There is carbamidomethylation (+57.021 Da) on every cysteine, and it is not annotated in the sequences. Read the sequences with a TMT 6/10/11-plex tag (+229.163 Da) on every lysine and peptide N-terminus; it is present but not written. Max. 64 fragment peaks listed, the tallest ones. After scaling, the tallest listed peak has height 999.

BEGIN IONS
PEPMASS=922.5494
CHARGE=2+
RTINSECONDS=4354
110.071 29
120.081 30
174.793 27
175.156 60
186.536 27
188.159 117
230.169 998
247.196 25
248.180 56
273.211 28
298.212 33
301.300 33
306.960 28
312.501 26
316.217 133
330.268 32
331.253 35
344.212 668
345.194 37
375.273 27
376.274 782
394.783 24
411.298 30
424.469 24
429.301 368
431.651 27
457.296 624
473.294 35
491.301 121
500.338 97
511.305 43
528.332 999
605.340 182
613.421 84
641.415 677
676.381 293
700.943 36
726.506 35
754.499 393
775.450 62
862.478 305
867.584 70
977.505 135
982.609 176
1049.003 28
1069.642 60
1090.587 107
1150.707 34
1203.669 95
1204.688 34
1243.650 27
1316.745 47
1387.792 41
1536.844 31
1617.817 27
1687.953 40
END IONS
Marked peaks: y(1) = 376.274 | y(2) = 491.301 | y(3) = 605.340 | y(4) = 676.381 | y(5) = 775.450 | y(6) = 862.478 | y(7) = 977.505 | y(8) = 1090.587 | y(9) = 1203.669 | y(11) = 1387.792 | b(1) = 344.212 | b(2) = 457.296 | b(3) = 528.332 | b(4) = 641.415 | b(5) = 754.499 | b(6) = 867.584 | b(7) = 982.609 | b(8) = 1069.642 | y(2)-H2O = 473.294 | b(3)-NH3 = 511.305 | b(9)-H2O = 1150.707 | a(1) = 316.217 | a(2) = 429.301 | a(3) = 500.338 | a(4) = 613.421 | a(5) = 726.506 | int. LAL = 298.212 | int. LALL = 411.298 | tag ion = 230.169
Best match: NLALLLDSVANDK - confident
Mods: only the fixed ones
Monoisotopic mass: 1843.0821 Da
Precursor error: +1.2 ppm
Intensity explained: 89%
Bond coverage: 12 of 12

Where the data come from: Proteolysis was carried out with trypsin.